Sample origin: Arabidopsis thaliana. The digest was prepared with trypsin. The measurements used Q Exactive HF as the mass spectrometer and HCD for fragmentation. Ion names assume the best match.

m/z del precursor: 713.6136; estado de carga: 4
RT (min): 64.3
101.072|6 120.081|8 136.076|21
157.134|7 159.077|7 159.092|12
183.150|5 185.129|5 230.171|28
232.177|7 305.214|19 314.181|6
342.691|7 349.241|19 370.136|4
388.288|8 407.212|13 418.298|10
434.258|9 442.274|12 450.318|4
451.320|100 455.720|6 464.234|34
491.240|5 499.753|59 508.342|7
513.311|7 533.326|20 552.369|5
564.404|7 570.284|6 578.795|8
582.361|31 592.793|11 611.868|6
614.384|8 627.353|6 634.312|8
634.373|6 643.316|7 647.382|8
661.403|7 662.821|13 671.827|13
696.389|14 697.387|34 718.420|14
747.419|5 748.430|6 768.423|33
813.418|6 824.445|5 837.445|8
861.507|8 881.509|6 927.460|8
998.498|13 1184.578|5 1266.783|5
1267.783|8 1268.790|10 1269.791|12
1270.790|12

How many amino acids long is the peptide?
It has 22 residues.

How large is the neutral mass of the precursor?
The calculation (m/z − 1.00728) × 4 returns 2850.425 Da.

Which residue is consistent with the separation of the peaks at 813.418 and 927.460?
The residue mass of asparagine (N) is 114.043, which matches the gap of 114.042.

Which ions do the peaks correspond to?
451.320: y1 +K(tmtpro)
582.361: y2 +M
697.387: y3 +D
768.423: y4 +A
881.509: y5 +I
442.274: b1 +(tmtpro)-H
513.311: b2 +A
627.353: b3 +N
314.181: b3++
342.691: b4++ +G
813.418: b5 +E
407.212: b5++
927.460: b6 +N
464.234: b6++
998.498: b7 +A
499.753: b7++
1184.578: b8 +W
592.793: b8++
643.316: b9++ +T
671.827: b10++ +G
455.720: b6-NH3++
491.240: b7-NH3++
634.312: b9-H2O++
662.821: b10-H2O++
157.134: internal AI-CO
159.077: internal TG
185.129: internal AI
159.092: imm(W)
305.214: intact tag

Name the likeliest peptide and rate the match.
1. (tmtpro)-HANGENAWTGIDGNTGAIADMK(tmtpro) (99%)